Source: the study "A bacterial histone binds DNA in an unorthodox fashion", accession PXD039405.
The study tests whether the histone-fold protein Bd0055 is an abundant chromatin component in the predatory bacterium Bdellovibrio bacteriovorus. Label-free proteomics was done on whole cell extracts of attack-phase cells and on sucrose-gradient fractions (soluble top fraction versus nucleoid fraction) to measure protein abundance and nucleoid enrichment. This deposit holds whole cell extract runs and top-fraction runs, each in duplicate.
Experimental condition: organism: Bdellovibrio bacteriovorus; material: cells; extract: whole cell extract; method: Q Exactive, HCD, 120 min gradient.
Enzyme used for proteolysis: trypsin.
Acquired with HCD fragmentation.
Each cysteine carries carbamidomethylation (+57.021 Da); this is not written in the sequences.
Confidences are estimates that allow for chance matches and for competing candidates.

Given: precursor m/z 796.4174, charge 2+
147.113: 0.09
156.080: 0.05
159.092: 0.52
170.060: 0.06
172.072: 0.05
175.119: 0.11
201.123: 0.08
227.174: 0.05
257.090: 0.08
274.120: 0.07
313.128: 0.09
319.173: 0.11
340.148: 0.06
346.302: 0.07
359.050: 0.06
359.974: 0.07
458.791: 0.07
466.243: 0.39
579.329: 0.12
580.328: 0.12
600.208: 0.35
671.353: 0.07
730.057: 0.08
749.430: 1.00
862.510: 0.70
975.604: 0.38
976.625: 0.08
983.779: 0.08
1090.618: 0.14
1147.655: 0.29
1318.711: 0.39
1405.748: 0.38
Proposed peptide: WSGNGDLLGLIFGSR (confidence 99%)
Mods: none; Calculated mass: 1590.8154 Da; Explained intensity: 81%; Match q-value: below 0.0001; Protein: Cholesterol oxidase (B9G79_14780, A0A1Z3NB99); Taxon: Bdellovibrio bacteriovorus; Precursor neutral mass: 1590.820 Da; Order taken from the database: G3-N4, G9-L10, G13-S14
Annotation: 175.119 = y1, 319.173 = y3, 466.243 = y4, 579.329 = y5, 749.430 = y7, 862.510 = y8, 975.604 = y9, 1090.618 = y10, 1147.655 = y11, 1318.711 = y13, 1405.748 = y14, 274.120 = b2, 313.128 = b3-H2O, 600.208 = b6-NH3, 172.072 = int GN, 159.092 = Imm-W